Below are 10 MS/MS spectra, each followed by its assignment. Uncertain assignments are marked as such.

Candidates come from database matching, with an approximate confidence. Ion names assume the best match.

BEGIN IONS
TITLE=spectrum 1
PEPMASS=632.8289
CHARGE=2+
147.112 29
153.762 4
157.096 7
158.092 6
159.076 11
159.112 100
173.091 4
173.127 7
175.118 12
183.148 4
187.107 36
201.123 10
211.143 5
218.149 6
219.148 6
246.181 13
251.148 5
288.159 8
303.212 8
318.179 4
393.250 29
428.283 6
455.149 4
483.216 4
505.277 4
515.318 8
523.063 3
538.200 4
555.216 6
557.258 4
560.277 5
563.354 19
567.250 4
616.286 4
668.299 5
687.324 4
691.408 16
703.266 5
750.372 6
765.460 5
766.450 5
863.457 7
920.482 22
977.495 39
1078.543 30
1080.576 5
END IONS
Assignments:
147.112: y1 +K
246.181: y2 +V
393.250: y3 +F
563.354: y5 +GI
691.408: y6 +Q
863.457: y8 +GD
920.482: y9 +G
977.495: y10 +G
1078.543: y11 +T
187.107: b2 +SV
288.159: b3 +T
159.112: a2
159.076: int(TG)
173.127: int(VT-CO)
201.123: int(VT)
318.179: int(GIF)
Call: SVTGGGDQGIFVK (confidence 99%)
Matched intensity: 71%

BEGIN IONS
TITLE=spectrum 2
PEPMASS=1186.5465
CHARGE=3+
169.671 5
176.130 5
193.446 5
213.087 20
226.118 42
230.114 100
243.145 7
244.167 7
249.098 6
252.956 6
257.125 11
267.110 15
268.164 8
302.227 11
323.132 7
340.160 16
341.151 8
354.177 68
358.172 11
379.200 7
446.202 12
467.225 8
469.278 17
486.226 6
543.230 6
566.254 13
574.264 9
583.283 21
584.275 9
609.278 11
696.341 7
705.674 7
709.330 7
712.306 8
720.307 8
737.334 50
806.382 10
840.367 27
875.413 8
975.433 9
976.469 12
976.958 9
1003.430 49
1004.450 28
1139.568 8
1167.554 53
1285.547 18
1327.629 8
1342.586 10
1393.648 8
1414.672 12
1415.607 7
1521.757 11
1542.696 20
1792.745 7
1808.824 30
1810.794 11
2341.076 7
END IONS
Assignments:
230.114: y2 +PN
358.172: y3 +Q
486.226: y4 +Q
583.283: y5 +P
875.413: y16^2+
267.110: b2 +HE
712.306: b6
840.367: b7 +Q
1003.430: b8 +Y
1285.547: b11 +PGQ
1342.586: b12 +G
720.307: b13^2+ +P
1808.824: b17
213.087: y2-NH3
340.160: y3-H2O
341.151: y3-NH3
566.254: y5-NH3
1414.672: y27-H2O^2+
249.098: b2-H2O
975.433: a8
226.118: int(QP)
257.125: int(QQ)
268.164: int(PGL)
354.177: int(PQQ)
446.202: int(PYGQ)
467.225: int(PPSGQ)
574.264: int(PYGQQ)
609.278: int(PPYGGH)
Call: HEPYGQQYPGQGPPSGQPPYGGHQPGLYPQQPN (confidence 90%)
Matched intensity: 61%

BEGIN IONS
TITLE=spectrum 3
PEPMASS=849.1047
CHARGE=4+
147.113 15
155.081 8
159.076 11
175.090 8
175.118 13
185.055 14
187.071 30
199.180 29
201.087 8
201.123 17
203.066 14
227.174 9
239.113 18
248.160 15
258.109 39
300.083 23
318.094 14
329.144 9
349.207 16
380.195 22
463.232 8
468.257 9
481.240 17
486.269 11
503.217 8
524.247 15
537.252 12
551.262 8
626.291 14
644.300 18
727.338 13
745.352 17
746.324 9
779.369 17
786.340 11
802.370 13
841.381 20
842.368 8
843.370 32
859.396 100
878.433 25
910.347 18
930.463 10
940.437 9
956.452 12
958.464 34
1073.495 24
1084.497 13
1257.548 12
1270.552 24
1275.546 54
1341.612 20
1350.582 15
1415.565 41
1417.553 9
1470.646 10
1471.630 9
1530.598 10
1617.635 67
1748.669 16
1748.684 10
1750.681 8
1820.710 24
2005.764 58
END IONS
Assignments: none
Call: unidentified

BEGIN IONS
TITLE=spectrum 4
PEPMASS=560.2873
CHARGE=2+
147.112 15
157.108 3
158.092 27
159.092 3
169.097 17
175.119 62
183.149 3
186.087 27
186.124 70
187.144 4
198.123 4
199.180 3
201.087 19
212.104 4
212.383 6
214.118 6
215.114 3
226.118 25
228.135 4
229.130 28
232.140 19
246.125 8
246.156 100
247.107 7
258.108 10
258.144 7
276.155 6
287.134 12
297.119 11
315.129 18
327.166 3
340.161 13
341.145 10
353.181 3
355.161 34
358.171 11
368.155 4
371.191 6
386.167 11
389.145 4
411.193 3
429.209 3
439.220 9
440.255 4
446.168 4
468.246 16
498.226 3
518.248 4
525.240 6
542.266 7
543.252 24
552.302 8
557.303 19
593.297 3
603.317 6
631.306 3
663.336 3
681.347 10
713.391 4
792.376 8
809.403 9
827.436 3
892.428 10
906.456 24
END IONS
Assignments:
147.112: y1 +K
276.155: y2 +E
439.220: y3 +Y
552.302: y4 +L
809.403: y6 +QE
906.456: y7 +P
214.118: b2 +NV
258.144: y2-H2O
792.376: y6-NH3
186.124: a2
353.181: int(QEL-H2O)
355.161: int(PQE)
371.191: int(QEL)
468.246: int(PQEL)
631.306: int(PQELY)
Call: NVPQELYEK (confidence 95%)
Matched intensity: 27%

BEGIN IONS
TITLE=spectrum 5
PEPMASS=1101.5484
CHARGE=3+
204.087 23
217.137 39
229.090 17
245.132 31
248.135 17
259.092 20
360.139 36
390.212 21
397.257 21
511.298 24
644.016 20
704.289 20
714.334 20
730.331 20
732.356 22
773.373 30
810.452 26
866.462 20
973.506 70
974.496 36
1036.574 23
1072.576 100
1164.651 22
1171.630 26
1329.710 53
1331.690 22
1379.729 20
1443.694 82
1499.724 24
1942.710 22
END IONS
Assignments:
397.257: y3 +HLK
511.298: y4 +N
810.452: y7 +AVE
973.506: y8 +Y
1072.576: y9 +V
1171.630: y10 +V
1329.710: y12 +SA
245.132: b2 +MI
1443.694: b13
217.137: a2
259.092: int(EE)
360.139: int(TEE)
Call: MIVTAYEHGLDNVTEEAVSAVVYAVENHLK isolated at M+1 (confidence 75%); else MIVTAYEHGLDN[+0.9840]VTEEAVSAVVYAVENHLK (confidence 15%)

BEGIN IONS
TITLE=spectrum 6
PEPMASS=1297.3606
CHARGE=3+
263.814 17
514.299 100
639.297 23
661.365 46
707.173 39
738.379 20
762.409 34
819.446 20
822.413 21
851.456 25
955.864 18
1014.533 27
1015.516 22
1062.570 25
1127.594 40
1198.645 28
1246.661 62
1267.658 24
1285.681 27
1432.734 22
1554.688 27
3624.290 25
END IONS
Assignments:
514.299: y5
661.365: y6 +F
762.409: y7 +T
1246.661: y12
1432.734: y14 +AD
738.379: b7
851.456: b8 +L
1014.533: b9 +Y
1127.594: b10 +L
1198.645: b11 +A
1285.681: b12 +S
1267.658: b12-H2O
Call: TEIAHSVLYLASPLASYVTGAVLVADGGAWLTFPNGVK isolated at M+2 (confidence 90%)
Matched intensity: 66%

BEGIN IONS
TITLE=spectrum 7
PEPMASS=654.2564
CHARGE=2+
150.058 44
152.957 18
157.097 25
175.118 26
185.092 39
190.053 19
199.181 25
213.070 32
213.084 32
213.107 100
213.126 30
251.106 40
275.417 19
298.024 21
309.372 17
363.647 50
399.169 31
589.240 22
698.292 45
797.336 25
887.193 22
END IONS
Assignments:
150.058: y1 +M
251.106: y2 +T
185.092: b2 +PS
363.647: b6^2+
399.169: b7^2+ +A
157.097: a2
Call: PSQM[+15.9949]EHAMETM (confidence 95%)
Matched intensity: 34%

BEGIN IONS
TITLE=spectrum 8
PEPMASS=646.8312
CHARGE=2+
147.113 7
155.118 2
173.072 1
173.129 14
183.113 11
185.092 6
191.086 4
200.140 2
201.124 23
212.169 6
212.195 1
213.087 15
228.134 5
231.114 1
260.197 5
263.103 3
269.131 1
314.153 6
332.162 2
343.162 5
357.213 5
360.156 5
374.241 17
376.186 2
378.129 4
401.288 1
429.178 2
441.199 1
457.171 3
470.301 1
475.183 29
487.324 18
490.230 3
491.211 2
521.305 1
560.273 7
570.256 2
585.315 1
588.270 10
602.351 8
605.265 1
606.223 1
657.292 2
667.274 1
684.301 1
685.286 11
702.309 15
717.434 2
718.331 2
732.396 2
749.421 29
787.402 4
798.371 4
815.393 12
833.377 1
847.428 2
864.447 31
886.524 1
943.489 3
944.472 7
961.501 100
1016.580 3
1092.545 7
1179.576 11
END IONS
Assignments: none
Call: unidentified

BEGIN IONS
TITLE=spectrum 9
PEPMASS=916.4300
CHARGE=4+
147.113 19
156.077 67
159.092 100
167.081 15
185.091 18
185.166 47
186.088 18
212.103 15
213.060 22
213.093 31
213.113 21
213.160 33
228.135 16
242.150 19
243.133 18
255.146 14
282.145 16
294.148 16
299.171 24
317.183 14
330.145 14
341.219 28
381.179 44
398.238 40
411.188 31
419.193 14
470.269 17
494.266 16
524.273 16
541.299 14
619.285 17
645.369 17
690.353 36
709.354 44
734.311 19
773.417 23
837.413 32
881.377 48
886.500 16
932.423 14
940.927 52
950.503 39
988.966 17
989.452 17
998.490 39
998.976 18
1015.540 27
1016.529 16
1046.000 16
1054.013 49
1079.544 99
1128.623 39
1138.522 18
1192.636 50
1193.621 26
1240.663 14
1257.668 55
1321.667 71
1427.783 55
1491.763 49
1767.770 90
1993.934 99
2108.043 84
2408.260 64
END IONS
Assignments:
156.077: y1 +H
255.146: y2 +V
619.285: y5 +YNS
734.311: y6 +D
881.377: y7 +F
212.103: b2 +NP
1767.770: b15
940.927: b16^2+ +I
1993.934: b17 +I
1054.013: b18^2+ +I
932.423: b16-NH3^2+
988.966: b17-NH3^2+
419.193: int(PSYA)
159.092: imm. W
Call: NPDLHEDNVTEQTHHIIIPSYAAWFDYNSVH (confidence 90%)
Matched intensity: 29%

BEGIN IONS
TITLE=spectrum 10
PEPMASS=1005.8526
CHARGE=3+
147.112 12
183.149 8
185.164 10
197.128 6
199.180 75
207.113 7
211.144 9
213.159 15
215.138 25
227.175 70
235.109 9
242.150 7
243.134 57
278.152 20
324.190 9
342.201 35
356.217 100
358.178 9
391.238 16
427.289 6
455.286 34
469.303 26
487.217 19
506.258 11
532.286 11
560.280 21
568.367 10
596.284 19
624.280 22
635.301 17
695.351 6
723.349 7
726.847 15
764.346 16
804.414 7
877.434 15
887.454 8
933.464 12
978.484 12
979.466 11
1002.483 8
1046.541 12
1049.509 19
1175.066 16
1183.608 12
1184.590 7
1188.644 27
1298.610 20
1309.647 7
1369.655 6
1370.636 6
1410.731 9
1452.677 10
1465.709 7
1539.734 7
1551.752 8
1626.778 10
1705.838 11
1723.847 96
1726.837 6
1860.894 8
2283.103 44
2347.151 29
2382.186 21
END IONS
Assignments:
147.112: y1 +K
278.152: y2 +M
391.238: y3 +L
506.258: y4 +D
635.301: y5 +E
764.346: y6 +E
877.434: y7 +I
978.484: y8 +T
1049.509: y9 +A
1309.647: y11 +FL
1410.731: y12 +T
1539.734: y13 +E
1626.778: y14 +S
1723.847: y15 +P
1860.894: y16 +H
2347.151: y20
227.175: b2 +IL
356.217: b3 +E
469.303: b4 +L
568.367: b5 +V
1705.838: y15-H2O
2283.103: y20-CH4SO
2382.186: y21-CH4SO
199.180: a2
183.149: int(PL-CO)
185.164: int(LV-CO)
197.128: int(VP)
211.144: int(PL)
213.159: int(LV)
215.138: int(TI)
243.134: int(LE)
324.190: int(ELV-H2O)
342.201: int(ELV)
358.178: int(PLM[+15.9949])
455.286: int(LELV)
487.217: int(PLM[+15.9949]E)
624.280: int(PLM[+15.9949]EH)
Call: ILELVVPLM[+15.9949]EHPSETFLATIEEDLMK isolated at M+2 (confidence 99%)
Matched intensity: 76%

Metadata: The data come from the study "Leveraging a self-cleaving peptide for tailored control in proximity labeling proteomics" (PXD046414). The origin of the sample is Homo sapiens. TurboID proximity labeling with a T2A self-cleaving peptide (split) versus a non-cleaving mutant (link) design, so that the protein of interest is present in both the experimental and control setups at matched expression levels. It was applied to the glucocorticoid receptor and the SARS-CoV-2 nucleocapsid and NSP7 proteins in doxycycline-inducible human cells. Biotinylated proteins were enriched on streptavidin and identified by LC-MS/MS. The sample was digested using trypsin. Instrument used: Q Exactive HF. Multiply charged fragments may be listed at their singly charged m/z, since the data were charge-deconvoluted.